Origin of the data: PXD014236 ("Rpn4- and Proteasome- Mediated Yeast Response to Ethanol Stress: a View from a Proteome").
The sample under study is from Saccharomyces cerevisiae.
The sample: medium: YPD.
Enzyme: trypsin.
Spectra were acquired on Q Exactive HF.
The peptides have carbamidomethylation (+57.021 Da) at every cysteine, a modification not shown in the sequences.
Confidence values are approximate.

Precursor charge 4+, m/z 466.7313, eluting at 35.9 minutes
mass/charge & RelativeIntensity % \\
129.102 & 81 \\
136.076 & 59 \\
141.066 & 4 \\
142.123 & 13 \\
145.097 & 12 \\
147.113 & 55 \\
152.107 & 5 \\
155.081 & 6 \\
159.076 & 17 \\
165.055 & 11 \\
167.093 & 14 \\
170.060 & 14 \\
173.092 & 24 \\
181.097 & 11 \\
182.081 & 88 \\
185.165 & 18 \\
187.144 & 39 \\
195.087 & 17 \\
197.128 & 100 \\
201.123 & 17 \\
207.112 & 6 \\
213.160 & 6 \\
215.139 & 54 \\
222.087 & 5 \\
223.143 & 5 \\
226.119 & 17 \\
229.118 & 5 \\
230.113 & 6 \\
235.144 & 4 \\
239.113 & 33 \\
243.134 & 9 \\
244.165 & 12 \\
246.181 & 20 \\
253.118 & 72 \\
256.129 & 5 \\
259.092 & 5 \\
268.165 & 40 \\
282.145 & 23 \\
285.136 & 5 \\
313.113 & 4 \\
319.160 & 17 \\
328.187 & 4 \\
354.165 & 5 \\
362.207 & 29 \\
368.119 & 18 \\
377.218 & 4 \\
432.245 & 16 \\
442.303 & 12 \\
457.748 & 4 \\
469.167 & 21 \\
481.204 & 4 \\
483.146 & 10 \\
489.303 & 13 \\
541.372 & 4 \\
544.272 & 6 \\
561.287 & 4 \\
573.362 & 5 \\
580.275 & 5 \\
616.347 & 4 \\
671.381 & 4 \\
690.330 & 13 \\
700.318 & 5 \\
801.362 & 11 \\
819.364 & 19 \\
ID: THDDIVHDDDKDVLVK [fairly high]
PTMs: none
Chemical formula: C79H126N22O30
Precursor mass error: -2.6 ppm
Intensity explained: 19%
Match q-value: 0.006
Source protein: Protein disulfide-isomerase EUG1 (EUG1, P32474)
Residues whose order the peaks leave open: T1-H2, I5-K11, D12-L14
Fragment matches: [(147.113, "y1"), (246.181, "y2"), (573.362, "y5"), (239.113, "b2"), (469.167, "b4"), (129.102, "y1-H2O"), (457.748, "y8-NH3^2+"), (801.362, "b14-NH3^2+")]